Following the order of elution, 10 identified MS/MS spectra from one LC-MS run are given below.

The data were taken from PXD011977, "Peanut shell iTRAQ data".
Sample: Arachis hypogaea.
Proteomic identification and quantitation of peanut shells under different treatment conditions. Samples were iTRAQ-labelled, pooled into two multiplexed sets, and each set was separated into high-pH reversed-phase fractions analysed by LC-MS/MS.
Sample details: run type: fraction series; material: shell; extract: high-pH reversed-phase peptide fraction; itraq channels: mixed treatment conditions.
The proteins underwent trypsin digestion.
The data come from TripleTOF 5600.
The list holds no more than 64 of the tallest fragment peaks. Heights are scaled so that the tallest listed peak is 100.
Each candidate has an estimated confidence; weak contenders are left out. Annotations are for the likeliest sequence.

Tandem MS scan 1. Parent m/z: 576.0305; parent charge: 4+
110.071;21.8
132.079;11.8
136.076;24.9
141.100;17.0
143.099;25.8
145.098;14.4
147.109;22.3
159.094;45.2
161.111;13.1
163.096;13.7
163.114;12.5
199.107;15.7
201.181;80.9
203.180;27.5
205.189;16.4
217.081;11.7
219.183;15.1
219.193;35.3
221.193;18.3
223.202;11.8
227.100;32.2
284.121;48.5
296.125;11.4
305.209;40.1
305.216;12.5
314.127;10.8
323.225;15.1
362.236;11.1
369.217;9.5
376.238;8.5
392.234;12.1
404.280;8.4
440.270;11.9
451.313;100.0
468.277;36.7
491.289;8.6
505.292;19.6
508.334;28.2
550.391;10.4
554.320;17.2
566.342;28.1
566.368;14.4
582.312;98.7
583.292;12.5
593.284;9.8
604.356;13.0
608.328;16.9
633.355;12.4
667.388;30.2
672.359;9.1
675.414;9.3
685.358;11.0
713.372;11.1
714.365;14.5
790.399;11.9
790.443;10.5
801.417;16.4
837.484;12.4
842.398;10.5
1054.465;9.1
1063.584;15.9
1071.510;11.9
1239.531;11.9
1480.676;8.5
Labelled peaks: 136.076 imm Y | 284.121 PEG internal | 305.209 whole tag | 440.270 a_1 | 451.313 y_1 | 468.277 b_1 | 554.320 a_2 | 566.342 y_2 | 582.312 b_2 | 667.388 y_3 | 685.358 a_3 | 837.484 y_5 | 842.398 b_4 | 1063.584 y_7
Proposed peptide: [+304.2054]-YNMENGGPAPEGITDK[+304.2054] - 99%

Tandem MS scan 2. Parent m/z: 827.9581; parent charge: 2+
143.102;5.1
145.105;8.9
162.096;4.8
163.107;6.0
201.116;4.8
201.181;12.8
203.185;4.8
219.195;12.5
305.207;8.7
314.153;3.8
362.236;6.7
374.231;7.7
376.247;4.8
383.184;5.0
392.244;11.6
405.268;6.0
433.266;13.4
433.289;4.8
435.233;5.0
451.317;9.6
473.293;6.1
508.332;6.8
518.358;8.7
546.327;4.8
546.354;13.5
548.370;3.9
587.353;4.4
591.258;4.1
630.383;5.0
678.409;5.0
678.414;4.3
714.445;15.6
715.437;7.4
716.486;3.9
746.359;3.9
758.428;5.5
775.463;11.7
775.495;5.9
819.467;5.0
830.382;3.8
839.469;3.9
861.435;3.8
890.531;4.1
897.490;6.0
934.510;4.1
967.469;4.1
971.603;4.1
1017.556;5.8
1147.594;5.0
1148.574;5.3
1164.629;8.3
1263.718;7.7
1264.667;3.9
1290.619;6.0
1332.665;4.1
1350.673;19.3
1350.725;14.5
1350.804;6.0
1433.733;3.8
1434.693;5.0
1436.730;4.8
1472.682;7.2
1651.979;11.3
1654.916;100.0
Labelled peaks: 392.244 b_1 | 451.317 y_1 | 473.293 b_2-H2O | 508.332 y_2 | 758.428 y_4 | 819.467 parent-NH3^2 | 897.490 b_6 | 1017.556 y_7 | 1147.594 b_8 | 1164.629 y_8 | 1654.916 parent
Proposed peptide: [+304.2054]-SVFSTASYGK[+304.2054] - 90%

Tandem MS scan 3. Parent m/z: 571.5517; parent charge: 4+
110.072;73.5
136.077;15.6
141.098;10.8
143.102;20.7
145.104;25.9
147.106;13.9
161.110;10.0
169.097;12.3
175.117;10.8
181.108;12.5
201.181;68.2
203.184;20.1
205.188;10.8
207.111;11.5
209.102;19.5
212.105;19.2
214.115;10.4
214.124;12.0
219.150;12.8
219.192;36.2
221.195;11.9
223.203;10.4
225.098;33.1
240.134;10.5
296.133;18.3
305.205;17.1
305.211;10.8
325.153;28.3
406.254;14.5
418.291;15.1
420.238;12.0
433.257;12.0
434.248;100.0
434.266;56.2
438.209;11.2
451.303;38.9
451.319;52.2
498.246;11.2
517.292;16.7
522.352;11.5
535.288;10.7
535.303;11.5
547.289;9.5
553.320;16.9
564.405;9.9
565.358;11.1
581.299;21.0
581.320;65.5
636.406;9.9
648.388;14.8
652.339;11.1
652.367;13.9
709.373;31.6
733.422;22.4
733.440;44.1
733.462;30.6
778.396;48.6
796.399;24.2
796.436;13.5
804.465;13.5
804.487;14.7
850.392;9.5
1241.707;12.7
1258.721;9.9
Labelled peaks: 110.072 imm H | 296.133 SHA internal | 305.211 whole tag | 406.254 a_1 | 434.248 b_1 | 438.209 NVSH internal | 451.319 y_1 | 522.352 y_2 | 553.320 a_2 | 581.320 b_2 | 636.406 y_3 | 652.367 b_3 | 709.373 b_4 | 733.440 y_4 | 778.396 b_5-H2O | 796.399 b_5 | 804.487 y_5 | 1241.707 y_9
Proposed peptide: [+304.2054]-EFAGSFVNVSHAPNAK[+304.2054] - 99%

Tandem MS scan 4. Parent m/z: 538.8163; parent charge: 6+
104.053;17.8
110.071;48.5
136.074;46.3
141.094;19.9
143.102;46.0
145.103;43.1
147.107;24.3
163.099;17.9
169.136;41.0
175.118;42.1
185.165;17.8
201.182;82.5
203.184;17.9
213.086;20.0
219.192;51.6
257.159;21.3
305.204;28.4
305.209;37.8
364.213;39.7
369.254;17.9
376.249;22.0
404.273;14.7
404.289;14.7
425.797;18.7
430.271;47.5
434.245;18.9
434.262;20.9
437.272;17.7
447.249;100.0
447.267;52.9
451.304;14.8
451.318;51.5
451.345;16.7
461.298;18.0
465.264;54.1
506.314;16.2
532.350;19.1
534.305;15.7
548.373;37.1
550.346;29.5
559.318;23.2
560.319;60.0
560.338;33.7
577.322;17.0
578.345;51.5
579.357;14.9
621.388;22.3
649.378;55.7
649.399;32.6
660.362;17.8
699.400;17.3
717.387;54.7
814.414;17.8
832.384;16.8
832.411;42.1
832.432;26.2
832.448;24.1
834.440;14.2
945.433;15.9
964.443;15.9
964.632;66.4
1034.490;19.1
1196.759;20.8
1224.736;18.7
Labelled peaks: 136.074 imm Y | 305.209 whole tag | 369.254 b_1^2 | 425.797 b_2^2 | 451.318 y_1 | 548.373 y_2 | 964.632 b_3 | 1224.736 b_5
Proposed peptide: [+304.2054]-K[+304.2054]LNPYLESGQVK[+304.2054]PVVDPK[+304.2054] - 90%

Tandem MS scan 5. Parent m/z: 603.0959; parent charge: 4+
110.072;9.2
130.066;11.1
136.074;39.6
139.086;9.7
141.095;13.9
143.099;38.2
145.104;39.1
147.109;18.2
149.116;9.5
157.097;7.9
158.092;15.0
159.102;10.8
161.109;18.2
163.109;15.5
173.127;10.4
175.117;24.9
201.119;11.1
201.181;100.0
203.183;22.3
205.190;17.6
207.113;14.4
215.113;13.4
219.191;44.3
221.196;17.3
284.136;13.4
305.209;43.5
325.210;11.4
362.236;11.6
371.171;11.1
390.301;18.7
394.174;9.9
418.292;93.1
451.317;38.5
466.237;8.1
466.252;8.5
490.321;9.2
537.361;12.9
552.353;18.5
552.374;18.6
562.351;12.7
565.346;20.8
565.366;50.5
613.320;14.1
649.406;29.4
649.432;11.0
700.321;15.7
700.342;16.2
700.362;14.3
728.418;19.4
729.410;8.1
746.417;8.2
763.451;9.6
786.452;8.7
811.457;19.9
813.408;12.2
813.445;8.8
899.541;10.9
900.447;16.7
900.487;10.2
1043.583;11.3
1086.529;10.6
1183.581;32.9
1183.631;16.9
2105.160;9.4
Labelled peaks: 158.092 y_1-NH3 | 175.117 y_1 | 215.113 y_2-NH3 | 305.209 whole tag | 362.236 b_1 | 466.237 y_4 | 700.342 y_6 | 813.408 y_7 | 900.447 y_8 | 1086.529 y_9 | 1183.581 y_10
Proposed peptide: [+304.2054]-GK[+304.2054]K[+304.2054]PWSLSFSFGR - 90%

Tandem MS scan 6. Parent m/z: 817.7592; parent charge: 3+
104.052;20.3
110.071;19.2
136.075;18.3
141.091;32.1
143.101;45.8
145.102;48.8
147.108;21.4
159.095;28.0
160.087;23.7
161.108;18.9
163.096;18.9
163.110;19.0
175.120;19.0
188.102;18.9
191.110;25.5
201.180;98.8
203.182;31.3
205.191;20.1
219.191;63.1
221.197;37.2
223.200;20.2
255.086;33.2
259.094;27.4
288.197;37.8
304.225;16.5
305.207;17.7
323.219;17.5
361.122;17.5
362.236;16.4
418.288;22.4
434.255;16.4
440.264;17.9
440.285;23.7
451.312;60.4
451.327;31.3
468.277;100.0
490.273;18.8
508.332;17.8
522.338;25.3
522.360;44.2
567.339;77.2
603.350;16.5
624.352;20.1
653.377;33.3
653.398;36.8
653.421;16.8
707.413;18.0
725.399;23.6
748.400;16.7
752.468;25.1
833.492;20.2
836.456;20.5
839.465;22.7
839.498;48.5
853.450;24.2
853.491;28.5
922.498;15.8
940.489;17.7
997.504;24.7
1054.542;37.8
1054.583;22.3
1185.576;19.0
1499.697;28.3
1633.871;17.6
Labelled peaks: 104.052 imm M | 136.075 imm Y | 440.285 a_1 | 451.312 y_1 | 468.277 b_1 | 522.360 y_2 | 567.339 b_2 | 624.352 b_3 | 653.398 y_3 | 707.413 b_4-H2O | 725.399 b_4 | 752.468 y_4 | 836.456 b_5-NH3 | 839.498 y_5 | 922.498 b_6-H2O | 940.489 b_6 | 997.504 b_7 | 1054.542 b_8 | 1185.576 b_9 | 1499.697 b_12
Proposed peptide: [+304.2054]-YVGTQSGGMDQAISVMAK[+304.2054] - 99%

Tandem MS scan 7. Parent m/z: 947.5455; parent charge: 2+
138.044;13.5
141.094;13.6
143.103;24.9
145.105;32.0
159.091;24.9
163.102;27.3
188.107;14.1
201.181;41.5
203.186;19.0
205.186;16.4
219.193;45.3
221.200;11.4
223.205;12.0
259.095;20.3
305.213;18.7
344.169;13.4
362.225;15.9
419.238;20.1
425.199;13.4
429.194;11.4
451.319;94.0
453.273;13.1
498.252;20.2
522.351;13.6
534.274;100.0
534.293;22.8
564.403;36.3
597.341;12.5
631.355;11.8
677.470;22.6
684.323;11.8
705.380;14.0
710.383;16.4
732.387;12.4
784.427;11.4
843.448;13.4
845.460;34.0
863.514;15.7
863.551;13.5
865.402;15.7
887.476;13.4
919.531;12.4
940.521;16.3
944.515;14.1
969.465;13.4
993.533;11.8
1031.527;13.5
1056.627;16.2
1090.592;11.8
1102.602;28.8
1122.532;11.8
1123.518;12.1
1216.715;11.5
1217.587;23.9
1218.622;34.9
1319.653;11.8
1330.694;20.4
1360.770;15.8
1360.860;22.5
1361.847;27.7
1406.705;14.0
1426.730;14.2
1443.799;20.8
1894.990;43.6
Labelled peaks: 159.091 imm W | 305.213 whole tag | 451.319 y_1 | 534.274 b_3 | 564.403 y_2 | 732.387 b_5 | 845.460 b_6 | 863.551 y_5 | 1031.527 b_7 | 1102.602 b_8 | 1217.587 b_9 | 1330.694 b_10 | 1443.799 b_11
Proposed peptide: [+304.2054]-GGDPTLWADLLK[+304.2054] - 99%

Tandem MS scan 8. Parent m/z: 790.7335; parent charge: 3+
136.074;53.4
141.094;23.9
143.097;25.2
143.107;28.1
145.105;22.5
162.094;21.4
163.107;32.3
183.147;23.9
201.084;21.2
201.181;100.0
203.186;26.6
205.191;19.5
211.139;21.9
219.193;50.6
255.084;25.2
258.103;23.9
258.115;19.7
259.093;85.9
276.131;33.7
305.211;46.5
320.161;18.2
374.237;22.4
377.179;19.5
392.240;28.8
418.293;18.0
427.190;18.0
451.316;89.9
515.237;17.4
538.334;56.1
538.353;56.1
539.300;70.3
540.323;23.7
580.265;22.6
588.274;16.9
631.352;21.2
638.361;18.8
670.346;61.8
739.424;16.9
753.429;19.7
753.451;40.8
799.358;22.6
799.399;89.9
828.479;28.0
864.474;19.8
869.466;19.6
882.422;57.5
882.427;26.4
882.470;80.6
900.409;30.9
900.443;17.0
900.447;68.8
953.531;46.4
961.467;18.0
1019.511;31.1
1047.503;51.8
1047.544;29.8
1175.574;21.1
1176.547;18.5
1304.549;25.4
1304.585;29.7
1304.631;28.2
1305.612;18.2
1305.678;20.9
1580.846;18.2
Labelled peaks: 305.211 whole tag | 392.240 b_1 | 451.316 y_1 | 538.353 y_2 | 670.346 b_3 | 753.451 y_4 | 799.399 b_4 | 864.474 y_5-H2O | 882.427 b_5-H2O | 882.470 y_5 | 900.443 b_5 | 953.531 y_6 | 1019.511 a_6 | 1047.503 b_6 | 1175.574 b_7 | 1304.631 b_8 | 1305.678 y_9-H2O
Proposed peptide: [+304.2054]-SFMETFQEIAESQSK[+304.2054] - 99%

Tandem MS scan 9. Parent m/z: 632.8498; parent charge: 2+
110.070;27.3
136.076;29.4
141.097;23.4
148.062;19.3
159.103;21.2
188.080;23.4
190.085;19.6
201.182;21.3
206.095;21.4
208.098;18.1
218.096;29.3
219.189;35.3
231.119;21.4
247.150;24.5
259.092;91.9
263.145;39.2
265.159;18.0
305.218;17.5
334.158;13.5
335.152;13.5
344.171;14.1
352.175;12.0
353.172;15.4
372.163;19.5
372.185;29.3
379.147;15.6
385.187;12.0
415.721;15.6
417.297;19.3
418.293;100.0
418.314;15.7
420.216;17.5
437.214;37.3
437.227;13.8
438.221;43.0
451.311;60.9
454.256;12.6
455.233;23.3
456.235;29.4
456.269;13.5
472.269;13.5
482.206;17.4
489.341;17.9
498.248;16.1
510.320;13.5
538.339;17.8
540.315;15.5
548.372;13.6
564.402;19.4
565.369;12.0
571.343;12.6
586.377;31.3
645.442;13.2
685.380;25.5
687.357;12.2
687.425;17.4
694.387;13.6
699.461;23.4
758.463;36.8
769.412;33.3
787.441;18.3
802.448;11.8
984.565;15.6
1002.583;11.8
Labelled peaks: 263.145 y_2 | 418.293 b_1 | 586.377 b_3 | 699.461 b_4 | 984.565 b_7-H2O | 1002.583 b_7
Proposed peptide: [+304.2054]-LPALTDSML - 90%

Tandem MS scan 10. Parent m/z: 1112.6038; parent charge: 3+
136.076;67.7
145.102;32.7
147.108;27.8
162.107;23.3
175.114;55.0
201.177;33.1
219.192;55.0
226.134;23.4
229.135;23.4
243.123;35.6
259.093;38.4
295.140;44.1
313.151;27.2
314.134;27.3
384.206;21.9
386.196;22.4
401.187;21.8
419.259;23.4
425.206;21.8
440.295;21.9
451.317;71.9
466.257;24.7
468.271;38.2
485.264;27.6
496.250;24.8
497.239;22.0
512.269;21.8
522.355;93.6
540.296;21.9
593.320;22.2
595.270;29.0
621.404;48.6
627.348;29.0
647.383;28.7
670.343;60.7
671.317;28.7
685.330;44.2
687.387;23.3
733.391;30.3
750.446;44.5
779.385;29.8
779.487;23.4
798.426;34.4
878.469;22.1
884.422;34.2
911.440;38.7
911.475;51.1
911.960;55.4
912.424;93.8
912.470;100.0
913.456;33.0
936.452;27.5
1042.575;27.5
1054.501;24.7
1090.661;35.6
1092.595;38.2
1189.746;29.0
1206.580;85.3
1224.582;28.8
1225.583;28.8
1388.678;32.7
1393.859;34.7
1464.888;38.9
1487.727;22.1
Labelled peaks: 136.076 imm Y | 295.140 PQS-H2O internal | 313.151 PQS internal | 451.317 y_1 | 468.271 b_1 | 522.355 y_2 | 670.343 b_3 | 798.426 b_4 | 912.470 b_5 | 1090.661 y_7 | 1189.746 y_8 | 1206.580 b_8-H2O | 1224.582 b_8 | 1225.583 b_8 isotope | 1393.859 y_10 | 1464.888 y_11
Proposed peptide: [+304.2054]-YAMQNPQSYVASNIAGFVNLLEVAK[+304.2054] - 90%